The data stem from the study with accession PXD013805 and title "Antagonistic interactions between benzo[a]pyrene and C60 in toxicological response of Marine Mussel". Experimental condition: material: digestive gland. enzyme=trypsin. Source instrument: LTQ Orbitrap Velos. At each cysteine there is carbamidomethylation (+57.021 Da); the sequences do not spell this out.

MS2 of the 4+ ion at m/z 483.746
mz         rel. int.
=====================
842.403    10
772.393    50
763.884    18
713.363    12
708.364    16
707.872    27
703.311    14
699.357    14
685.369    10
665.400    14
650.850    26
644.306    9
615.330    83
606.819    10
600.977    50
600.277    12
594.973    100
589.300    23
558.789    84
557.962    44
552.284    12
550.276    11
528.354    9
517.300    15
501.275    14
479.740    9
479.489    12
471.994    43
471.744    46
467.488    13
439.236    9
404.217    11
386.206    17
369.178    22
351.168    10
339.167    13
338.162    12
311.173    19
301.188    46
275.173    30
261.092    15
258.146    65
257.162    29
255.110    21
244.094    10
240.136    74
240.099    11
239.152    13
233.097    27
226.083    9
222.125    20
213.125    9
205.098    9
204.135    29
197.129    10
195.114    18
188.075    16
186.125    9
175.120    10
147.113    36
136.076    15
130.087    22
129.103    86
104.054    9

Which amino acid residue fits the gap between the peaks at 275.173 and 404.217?
The spacing comes out at 129.044. That corresponds to glutamate (E), residue mass 129.043.

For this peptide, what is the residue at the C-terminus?
Lysine, K.

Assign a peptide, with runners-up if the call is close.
{"MEKENALDRAEQLEQK": "confident"}

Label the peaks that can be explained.
| m/z | ion |
|---|---|
| 147.11 | y1 |
| 275.17 | y2 |
| 404.22 | y3 |
| 517.30 | y4 |
| 501.28 | y8++ |
| 558.79 | y9++ |
| 615.33 | y10++ |
| 650.85 | y11++ |
| 707.87 | y12++ |
| 772.39 | y13++ |
| 557.96 | y14+++ |
| 600.98 | y15+++ |
| 261.09 | b2 |
| 703.31 | b6 |
| 644.31 | b11++ |
| 129.10 | y1-H2O |
| 130.09 | y1-NH3 |
| 257.16 | y2-H2O |
| 258.15 | y2-NH3 |
| 386.21 | y3-H2O |
| 550.28 | y9-NH3++ |
| 606.82 | y10-NH3++ |
| 699.36 | y12-NH3++ |
| 763.88 | y13-NH3++ |
| 233.10 | a2 |
| 479.49 | parent-NH3++++ |
| 226.08 | int(EN-H2O) |
| 244.09 | int(EN) |
| 104.05 | immonium M |
| 479.74 | parent-NH3++++ M+1 |

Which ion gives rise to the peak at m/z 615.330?
Ion y10++ is the peak at m/z 615.330: the last 10 residues (LDRAEQLEQK), charge 2+.